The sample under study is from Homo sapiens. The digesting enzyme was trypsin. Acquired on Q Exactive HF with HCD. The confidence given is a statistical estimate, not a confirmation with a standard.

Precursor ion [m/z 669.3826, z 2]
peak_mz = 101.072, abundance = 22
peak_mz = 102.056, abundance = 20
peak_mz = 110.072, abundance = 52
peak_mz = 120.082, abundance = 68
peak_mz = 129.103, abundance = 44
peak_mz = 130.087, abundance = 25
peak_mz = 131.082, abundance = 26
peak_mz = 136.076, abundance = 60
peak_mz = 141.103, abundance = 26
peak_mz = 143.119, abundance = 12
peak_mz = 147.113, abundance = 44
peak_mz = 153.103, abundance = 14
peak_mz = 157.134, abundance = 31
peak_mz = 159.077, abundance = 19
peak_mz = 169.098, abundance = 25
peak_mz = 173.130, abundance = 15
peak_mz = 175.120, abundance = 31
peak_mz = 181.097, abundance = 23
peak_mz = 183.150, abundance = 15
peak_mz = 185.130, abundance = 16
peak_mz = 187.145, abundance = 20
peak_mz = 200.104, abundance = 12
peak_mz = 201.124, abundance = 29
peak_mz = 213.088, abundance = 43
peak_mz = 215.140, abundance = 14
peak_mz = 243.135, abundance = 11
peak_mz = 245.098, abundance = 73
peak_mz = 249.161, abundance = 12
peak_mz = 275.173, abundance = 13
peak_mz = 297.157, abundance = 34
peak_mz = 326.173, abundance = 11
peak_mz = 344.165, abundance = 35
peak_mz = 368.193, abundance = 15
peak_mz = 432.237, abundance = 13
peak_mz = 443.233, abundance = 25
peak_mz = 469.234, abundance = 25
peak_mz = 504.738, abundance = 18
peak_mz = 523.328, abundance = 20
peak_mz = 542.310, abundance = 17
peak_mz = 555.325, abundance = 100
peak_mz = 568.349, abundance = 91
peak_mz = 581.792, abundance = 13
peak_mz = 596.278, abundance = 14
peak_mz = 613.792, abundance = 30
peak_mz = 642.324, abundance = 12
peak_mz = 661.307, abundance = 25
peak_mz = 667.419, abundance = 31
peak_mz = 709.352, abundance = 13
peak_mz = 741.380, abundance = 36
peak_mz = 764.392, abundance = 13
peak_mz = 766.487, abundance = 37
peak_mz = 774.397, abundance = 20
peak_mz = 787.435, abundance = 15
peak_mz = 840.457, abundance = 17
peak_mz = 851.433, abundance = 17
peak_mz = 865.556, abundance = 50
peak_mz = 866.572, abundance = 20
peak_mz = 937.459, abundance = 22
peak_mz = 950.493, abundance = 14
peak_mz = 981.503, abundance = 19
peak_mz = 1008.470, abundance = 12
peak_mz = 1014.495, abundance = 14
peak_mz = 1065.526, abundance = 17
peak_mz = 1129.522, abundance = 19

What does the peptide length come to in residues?
Its length is 13 residues.

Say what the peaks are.
555.325  y11^2
568.349  y6
865.556  y9
129.103  y1-H2O
147.113  y1
766.487  y8
344.165  internal-VPM[Oxidation]
667.419  y7
201.124  a2
130.087  y1-NH3
443.233  internal-VPM[Oxidation]V
102.056  a1
523.328  y11-CH4SO^2
275.173  y3
326.173  b3

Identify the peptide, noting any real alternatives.
EVPM[Oxidation]VVVPPVGAK
Match confidence: 99%
Competing matches: none found

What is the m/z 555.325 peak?
The peak at m/z 555.325 belongs to y11^2, i.e. the last 11 residues (PMVVVPPVGAK), charge 2+.

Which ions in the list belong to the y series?
y1, y3, y6, y7, y8, y9 and y11.